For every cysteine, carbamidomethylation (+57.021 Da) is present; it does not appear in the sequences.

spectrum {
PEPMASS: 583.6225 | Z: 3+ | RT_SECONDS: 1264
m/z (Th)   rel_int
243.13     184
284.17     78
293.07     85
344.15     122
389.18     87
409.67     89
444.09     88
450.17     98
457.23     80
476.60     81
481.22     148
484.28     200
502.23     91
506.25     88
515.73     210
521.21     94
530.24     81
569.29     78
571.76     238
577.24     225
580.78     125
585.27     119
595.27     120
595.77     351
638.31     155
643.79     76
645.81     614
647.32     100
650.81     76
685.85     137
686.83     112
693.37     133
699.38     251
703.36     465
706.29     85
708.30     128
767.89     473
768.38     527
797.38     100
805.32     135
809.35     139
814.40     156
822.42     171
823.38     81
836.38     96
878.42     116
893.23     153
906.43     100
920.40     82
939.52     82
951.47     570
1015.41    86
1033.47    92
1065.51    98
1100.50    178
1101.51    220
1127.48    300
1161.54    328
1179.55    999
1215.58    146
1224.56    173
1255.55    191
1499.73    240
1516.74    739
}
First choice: DVEIINNHDNTHTVK 99%
Elemental formula: C73H117N23O27
Mass error: -1.9 ppm
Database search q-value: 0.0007
Measured neutral mass: 1747.846 Da
Interpreted peaks:
- 344.15: b3
- 457.23: b4
- 638.31: y11-NH3 2+
- 699.38: y6
- 703.36: y12 2+
- 767.89: y13 2+
- 768.38: y13 2+ iso1
- 797.38: y7-NH3
- 951.47: y8
- 1033.47: b9-NH3
- 1065.51: y9
- 1161.54: y10-H2O
- 1179.55: y10

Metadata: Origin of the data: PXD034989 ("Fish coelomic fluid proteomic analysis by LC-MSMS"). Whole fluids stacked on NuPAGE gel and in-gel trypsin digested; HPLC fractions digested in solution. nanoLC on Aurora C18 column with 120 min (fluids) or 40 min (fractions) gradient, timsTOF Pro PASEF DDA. Peptides were produced with trypsin as the protease. What were the spectra measured on? timsTOF Pro.